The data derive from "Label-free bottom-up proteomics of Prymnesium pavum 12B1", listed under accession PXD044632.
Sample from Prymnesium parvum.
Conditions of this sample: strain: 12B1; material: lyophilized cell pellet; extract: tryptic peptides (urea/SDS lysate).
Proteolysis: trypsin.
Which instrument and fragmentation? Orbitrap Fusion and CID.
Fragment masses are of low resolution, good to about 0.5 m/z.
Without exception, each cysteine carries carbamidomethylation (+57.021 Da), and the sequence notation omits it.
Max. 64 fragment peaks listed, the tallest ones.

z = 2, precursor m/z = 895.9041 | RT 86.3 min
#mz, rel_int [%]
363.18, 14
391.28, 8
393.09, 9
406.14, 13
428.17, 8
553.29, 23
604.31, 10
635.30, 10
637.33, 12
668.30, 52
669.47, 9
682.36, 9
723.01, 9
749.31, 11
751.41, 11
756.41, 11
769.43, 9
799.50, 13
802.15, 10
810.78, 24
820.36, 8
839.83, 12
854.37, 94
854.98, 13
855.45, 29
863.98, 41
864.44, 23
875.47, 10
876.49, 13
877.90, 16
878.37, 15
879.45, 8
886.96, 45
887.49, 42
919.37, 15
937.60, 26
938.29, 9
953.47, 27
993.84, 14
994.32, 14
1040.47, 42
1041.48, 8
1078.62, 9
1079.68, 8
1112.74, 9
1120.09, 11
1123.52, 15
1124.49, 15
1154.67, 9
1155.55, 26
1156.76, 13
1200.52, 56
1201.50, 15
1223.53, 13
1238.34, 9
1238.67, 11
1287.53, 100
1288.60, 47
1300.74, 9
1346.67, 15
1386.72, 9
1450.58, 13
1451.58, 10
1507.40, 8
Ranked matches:
1) IGLGYSCSVWDM(ox)TSAK [0.99]
PTMs: oxidation on M12; Theoretical neutral mass: 1789.8015 Da; Intensity explained: 52%; Bonds covered: 9 of 15; Observed mass: 1789.794 Da
Peak identities:
mz,ion
406.14,y(4)
553.29,y(5)
668.30,y(6)
669.47,y(6) isotope
751.41,b(7)
820.36,b(8)-H2O
854.37,y(7)
886.96,precursor-H2O^2+
919.37,b(9)-H2O
937.60,b(9)
953.47,y(8)
1040.47,y(9)
1041.48,y(9) isotope
1123.52,b(10)
1200.52,y(10)
1201.50,y(10) isotope
1238.67,b(11)
1287.53,y(11)
1288.60,y(11) isotope
1450.58,y(12)
1451.58,y(12) isotope